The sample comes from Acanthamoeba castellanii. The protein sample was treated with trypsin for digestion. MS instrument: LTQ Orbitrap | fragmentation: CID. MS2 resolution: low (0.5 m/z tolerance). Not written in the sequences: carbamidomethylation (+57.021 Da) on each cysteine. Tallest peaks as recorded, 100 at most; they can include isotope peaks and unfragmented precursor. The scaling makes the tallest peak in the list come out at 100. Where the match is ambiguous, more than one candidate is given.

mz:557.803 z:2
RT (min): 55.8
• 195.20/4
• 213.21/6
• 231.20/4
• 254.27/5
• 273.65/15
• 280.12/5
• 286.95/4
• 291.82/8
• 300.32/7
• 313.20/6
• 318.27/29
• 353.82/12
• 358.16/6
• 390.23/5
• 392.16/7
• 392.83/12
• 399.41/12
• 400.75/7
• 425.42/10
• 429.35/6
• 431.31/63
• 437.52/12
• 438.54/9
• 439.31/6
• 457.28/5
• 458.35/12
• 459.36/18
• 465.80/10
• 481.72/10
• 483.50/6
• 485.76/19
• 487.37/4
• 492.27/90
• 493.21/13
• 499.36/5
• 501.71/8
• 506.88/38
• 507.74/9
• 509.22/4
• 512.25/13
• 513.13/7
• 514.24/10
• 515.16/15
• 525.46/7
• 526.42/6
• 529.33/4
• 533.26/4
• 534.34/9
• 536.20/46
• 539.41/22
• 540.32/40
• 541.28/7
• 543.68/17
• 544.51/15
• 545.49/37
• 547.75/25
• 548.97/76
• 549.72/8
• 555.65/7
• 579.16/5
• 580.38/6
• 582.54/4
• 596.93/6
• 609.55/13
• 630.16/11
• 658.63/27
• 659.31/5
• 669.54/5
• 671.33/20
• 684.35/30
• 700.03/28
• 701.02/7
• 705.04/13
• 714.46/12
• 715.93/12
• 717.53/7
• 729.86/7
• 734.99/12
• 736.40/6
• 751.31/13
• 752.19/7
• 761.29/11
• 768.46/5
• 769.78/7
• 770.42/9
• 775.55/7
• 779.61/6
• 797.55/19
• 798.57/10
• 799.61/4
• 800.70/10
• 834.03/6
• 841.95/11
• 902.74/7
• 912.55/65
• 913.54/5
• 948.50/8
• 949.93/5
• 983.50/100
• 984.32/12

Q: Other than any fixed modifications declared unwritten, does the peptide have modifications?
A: None to report.

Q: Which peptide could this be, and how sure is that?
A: VIQDDLIDAL (confidence 99%)

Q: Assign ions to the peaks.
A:
b9+: 983.50
parent-H2O++: 548.97
b8+: 912.55
y4+: 431.31
b6+: 684.35
y3+: 318.27
b7+: 797.55
b9+ isotope: 984.32
b7+ isotope: 798.57
y3-H2O+: 300.32
b2+: 213.21
b8+ isotope: 913.54
b2-H2O+: 195.20

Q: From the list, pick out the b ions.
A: b2, b6, b7, b8 and b9.

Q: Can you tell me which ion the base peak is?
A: What appears at m/z 983.50 is b9+, namely the first 9 residues (VIQDDLIDA), charge 1+.